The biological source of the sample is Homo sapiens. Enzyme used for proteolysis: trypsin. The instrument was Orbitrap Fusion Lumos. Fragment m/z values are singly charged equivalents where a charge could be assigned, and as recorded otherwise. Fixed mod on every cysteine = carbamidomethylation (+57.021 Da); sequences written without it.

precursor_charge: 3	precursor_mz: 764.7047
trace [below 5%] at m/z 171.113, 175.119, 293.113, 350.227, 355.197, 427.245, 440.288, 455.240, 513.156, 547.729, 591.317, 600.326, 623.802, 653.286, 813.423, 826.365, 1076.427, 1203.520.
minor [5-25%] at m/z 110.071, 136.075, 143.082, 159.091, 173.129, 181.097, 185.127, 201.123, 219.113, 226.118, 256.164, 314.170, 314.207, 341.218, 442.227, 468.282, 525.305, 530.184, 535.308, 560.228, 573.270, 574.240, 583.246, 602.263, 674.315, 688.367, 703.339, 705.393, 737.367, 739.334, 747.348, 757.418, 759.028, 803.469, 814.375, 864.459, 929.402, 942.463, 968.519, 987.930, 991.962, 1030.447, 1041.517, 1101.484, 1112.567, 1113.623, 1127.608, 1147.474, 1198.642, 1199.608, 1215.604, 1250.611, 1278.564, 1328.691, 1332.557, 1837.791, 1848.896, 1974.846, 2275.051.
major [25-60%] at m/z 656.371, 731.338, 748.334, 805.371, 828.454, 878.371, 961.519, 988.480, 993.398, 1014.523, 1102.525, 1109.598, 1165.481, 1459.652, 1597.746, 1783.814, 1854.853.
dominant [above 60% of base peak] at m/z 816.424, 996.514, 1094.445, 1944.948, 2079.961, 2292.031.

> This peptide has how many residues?
Its length is 21 residues.

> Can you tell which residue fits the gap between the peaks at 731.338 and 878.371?
The gap amounts to 147.033; the matching residue is methionine (M) with oxidation at residue mass 147.035.

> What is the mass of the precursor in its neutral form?
(m/z − 1.00728) × 3 = 2291.092 Da.

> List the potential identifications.
IPSAVGYQPTLATDM[Oxidation]GTMQER[Label:13C(6)15N(4)]
Estimated confidence: high, 90%
Other possibilities: nothing close

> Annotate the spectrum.
136.08 imm. Y, 185.13 y1, 314.17 y2, 355.20 internal PSAV, 440.29 a5, 442.23 y3, 468.28 b5, 525.31 b6, 547.73 y9^2+, 573.27 y4, 574.24 y10-18^2+, 583.25 y10^2+, 674.32 y5, 688.37 b7, 731.34 y6, 759.03 p-17^3+, 814.38 y7-64, 816.42 b8, 878.37 y7, 929.40 y8-64, 993.40 y8, 996.51 b10-18, 1014.52 b10, 1030.45 y9-64, 1076.43 y9-18, 1094.45 y9, 1101.48 y10-64, 1109.60 b11-18, 1127.61 b11, 1147.47 y10-18, 1165.48 y10, 1198.64 b12, 1278.56 y11, 1459.65 y13-17

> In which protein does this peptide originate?
ATP synthase F(1) complex subunit beta, mitochondrial (ATP5F1B, P06576), residues 325 to 345.